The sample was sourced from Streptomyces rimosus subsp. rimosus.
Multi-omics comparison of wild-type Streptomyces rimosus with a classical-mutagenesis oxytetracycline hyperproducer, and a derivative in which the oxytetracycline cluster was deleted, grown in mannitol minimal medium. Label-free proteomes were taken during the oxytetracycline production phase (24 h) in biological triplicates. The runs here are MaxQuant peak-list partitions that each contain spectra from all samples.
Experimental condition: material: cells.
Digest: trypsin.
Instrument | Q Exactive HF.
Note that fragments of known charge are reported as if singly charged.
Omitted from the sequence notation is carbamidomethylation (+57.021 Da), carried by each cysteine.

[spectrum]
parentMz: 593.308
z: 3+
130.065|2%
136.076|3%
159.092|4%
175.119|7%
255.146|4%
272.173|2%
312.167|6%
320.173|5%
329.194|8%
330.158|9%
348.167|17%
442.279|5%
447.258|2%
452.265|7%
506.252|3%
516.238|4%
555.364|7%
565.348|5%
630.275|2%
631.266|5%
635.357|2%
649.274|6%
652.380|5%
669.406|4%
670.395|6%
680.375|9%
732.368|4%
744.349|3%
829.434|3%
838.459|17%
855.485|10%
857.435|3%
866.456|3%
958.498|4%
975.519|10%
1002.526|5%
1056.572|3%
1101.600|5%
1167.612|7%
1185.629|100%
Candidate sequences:
1. RVDVFDVTDEGLVTGR, 0.60
2. M(+15.99)KTIDDLAQEGLSGKR, 0.05
Precursor neutral mass: 1776.902 Da
Peak identities (first sequence): 175.119: y1, 452.265: b4-H2O, 732.368: b6